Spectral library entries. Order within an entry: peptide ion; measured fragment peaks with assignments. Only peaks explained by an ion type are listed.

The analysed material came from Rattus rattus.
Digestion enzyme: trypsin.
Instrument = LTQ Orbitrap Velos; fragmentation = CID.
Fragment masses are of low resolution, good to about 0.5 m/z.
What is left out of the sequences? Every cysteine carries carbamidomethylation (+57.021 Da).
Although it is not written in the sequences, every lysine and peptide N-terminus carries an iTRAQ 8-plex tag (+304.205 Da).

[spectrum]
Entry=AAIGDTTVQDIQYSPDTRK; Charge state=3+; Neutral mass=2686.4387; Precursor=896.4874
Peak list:
pico 354.8 intens. 44 (y3++)
pico 376.4 intens. 52 (b1)
pico 447.3 intens. 60 (b2)
pico 451.4 intens. 27 (y1)
pico 560.3 intens. 45 (b3)
pico 617.5 intens. 25 (b4)
pico 706.3 intens. 47 (y9++)
pico 708.5 intens. 100 (y3)
pico 732.5 intens. 63 (b5)
pico 733.5 intens. 30 (b5 M+1)
pico 833.7 intens. 33 (b6)
pico 920.6 intens. 64 (y5)
pico 921.7 intens. 34 (y5 M+1)
pico 934.6 intens. 33 (b7)
pico 978.5 intens. 56 (y14++)
pico 1007.5 intens. 73 (y6)
pico 1008.6 intens. 36 (y6 M+1)
pico 1064.7 intens. 79 (y16++)
pico 1121.1 intens. 41 (y17++)
pico 1156.9 intens. 88 (y18++)
pico 1170.7 intens. 73 (y7)
pico 1171.8 intens. 47 (y7 M+1)
pico 1276.6 intens. 62 (b10)
pico 1277.7 intens. 27 (b10 M+1)
pico 1281.8 intens. 25 (y8-NH3)
pico 1298.7 intens. 27 (y8)
Conf.: firm, 99%